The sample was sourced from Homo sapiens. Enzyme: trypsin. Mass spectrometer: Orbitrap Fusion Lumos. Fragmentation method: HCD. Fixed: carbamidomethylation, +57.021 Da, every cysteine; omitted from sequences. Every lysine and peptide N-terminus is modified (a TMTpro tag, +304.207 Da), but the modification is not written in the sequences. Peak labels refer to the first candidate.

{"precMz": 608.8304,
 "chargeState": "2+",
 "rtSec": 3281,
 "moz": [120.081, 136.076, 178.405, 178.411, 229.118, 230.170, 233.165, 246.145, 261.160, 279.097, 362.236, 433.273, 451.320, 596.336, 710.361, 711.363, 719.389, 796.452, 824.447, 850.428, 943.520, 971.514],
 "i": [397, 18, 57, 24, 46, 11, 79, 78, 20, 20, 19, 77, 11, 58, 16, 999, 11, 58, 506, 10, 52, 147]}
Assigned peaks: [(120.081, "Imm-F"), (136.076, "Imm-Y"), (229.118, "y(2)-NH3"), (233.165, "int(IF-CO)"), (246.145, "y(2)"), (261.160, "int(IF)"), (279.097, "int(YD)"), (362.236, "b(1)"), (433.273, "b(2)"), (596.336, "b(3)"), (711.363, "b(4)"), (796.452, "a(5)"), (824.447, "b(5)"), (943.520, "a(6)"), (971.514, "b(6)")]
ID: GAYDIFLN (0.99)
Modifications: only the fixed ones
Elemental formula: C51[13C]7H86N10[15N]2O16
Monoisotopic mass: 1215.6460 Da
Precursor error: +0.2 ppm
Intensity explained: 95%
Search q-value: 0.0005
Species: Homo sapiens
Cleavage: one end was not made by the enzyme
Order not fixed by the main ion series: L7-N8